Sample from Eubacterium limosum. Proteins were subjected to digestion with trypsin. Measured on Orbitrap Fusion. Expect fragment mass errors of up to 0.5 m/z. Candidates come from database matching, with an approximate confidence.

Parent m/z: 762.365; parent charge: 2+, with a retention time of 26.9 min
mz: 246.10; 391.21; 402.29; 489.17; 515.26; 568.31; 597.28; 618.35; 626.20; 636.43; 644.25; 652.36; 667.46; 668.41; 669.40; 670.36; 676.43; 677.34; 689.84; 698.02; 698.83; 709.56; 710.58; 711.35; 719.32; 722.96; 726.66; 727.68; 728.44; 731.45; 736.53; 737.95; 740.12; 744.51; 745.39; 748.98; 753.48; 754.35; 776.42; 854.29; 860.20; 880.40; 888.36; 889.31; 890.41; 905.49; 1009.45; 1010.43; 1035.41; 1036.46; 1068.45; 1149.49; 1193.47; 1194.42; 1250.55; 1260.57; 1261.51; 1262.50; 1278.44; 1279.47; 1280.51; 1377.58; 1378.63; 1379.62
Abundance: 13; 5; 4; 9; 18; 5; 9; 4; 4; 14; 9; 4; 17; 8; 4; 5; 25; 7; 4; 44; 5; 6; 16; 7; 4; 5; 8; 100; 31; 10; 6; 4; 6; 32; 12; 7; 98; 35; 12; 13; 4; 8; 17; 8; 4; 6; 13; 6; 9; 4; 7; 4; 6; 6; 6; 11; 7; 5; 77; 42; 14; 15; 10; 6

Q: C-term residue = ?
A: Lysine, written K.

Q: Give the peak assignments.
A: 246.10 [y2+] | 489.17 [y5+] | 636.43 [y6+] | 880.40 [y8+] | 1009.45 [y9+] | 698.02 [y12++] | 515.26 [b4+] | 644.25 [b5+] | 888.36 [b7+] | 1035.41 [b8+] | 1278.44 [b11+] | 1377.58 [b12+] | 618.35 [y6-H2O+] | 626.20 [b5-H2O+] | 1260.57 [b11-H2O+] | 1250.55 [a11+] | 753.48 [parent-H2O++] | 889.31 [b7+ 13C] | 1010.43 [y9+ 13C] | 1036.46 [b8+ 13C] | 1279.47 [b11+ 13C] | 1378.63 [b12+ 13C]

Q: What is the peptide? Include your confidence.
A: ERNDEIMFGADVK, probability 99%

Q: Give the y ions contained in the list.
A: y2, y5, y6, y8, y9 and y12.

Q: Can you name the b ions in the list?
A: b4, b5, b7, b8, b11 and b12.

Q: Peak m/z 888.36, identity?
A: At m/z 888.36 the ion is b7+, which denotes the first 7 residues (ERNDEIM), charge 1+.